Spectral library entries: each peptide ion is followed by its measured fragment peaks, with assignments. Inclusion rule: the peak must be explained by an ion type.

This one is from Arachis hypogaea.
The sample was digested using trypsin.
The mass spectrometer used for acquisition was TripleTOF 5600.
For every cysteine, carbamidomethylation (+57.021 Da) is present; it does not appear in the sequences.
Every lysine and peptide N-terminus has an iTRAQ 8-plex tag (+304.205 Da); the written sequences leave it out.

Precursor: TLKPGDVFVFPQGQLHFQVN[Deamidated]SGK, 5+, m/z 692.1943
110.07;2619[Imm-H] 186.09;849[internal QG] 251.15;748[internal LH] 270.11;4317[internal PGD] 283.14;931[internal PQG]
285.13;961[internal HF] 305.21;1923[intact tag] 369.18;1143[internal PGDV] 406.26;1272[b1] 411.20;1727[internal PQGQ]
413.19;777[internal HFQ] 451.32;3019[y1] 501.33;988[b2-H2O] 508.34;1485[y2] 519.35;974[b2]
595.37;3563[y3] 661.34;1403[internal PQGQLH] 710.40;3962[y4] 809.48;1161[y5] 872.98;1131[y13++]
873.47;1398[y13++ isotope] 951.64;8361[b3] 1220.73;10000[b6] 1319.83;5040[b7] 1438.89;2052[a8]
1466.87;7445[b8] 1565.96;2565[b9]
Estimated probability: 99%

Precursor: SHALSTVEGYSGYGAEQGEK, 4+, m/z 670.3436
102.05;881[Imm-E] 110.07;950[Imm-H] 129.06;1234[internal GA] 136.07;10000[Imm-Y] 193.10;1207[internal GY-CO]
221.09;1160[internal GY] 240.10;881[internal EQ-H2O] 258.11;809[internal EQ] 278.11;816[internal GYG] 305.21;914[intact tag]
391.73;772[b5-H2O++] 392.25;881[b1] 451.32;3889[y1] 511.30;1027[b2-H2O] 529.29;1092[b2]
562.34;809[y2-H2O] 565.32;1409[b8++] 580.36;1337[y2] 600.34;2993[b3] 637.38;5859[y3]
713.42;948[b4] 747.42;1477[y4-H2O] 748.40;1372[y4-NH3] 765.45;1974[y4] 782.45;1083[b5-H2O]
883.49;4015[b6-H2O] 901.50;852[b6] 982.56;1230[b7-H2O] 1000.58;889[b7] 1186.63;5195[b9]
1349.72;1404[b10] 1418.74;947[b11-H2O] 1475.74;1619[b12-H2O] 1493.75;1653[b12] 1713.83;1127[b14]
Estimated probability: 99%